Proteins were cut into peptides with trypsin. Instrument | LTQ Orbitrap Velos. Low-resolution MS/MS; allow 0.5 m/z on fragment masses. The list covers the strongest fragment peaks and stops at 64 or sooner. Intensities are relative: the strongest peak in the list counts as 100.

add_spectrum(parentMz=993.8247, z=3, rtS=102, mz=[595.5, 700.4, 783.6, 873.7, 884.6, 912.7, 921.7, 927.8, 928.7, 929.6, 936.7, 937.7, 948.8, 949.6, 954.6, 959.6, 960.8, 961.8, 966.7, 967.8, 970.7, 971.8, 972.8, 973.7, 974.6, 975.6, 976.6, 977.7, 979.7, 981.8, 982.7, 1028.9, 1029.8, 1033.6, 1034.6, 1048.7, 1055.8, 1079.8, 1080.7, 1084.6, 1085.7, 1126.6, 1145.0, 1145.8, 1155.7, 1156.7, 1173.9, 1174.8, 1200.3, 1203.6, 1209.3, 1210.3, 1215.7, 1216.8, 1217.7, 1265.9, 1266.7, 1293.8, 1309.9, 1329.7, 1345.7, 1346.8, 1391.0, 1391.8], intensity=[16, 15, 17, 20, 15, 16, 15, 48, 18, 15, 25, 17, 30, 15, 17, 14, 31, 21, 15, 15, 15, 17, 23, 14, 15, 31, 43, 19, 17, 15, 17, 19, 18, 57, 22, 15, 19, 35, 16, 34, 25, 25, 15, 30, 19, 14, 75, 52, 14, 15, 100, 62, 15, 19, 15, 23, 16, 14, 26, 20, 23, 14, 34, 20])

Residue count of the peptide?
The peptide is 29 residues long.

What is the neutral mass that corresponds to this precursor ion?
2978.452 Da; that is (m/z − 1.00728) times 3.

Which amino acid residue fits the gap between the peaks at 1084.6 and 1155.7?
Gap: 71.1 | Match: alanine (A) | Residue mass: 71.0

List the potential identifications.
AQYSIAGMTHGVVVGTDHAAEAITGFFTK
Assignment confidence: 99%

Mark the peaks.
y6 (700.4); y8 (884.6); y10 (1084.6); y11 (1155.7); y15(2+) (783.6); y19(2+) (960.8); y20(2+) (1028.9); y21(2+) (1079.8); y22(2+) (1145.0); y23(2+) (1173.9); y24(2+) (1209.3); y25(2+) (1265.9); y27(2+) (1391.0); y27(3+) (927.8); b12 (1216.8); b19(2+) (948.8); b21(2+) (1048.7); y10+i (1085.7); y11+i (1156.7); b12+i (1217.7)

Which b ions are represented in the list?
b12, b19 and b21.

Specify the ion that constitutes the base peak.
The ion y24(2+) gives the peak at m/z 1209.3; it corresponds to the last 24 residues (AGMTHGVVVGTDHAAEAITGFFTK), charge 2+.

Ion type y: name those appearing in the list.
y6, y8, y10, y11, y15, y19, y20, y21, y22, y23, y24, y25 and y27.

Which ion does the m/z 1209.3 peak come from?
Ion: y24(2+). m/z: 1209.3. Corresponds to the last 24 residues (AGMTHGVVVGTDHAAEAITGFFTK), charge 2+.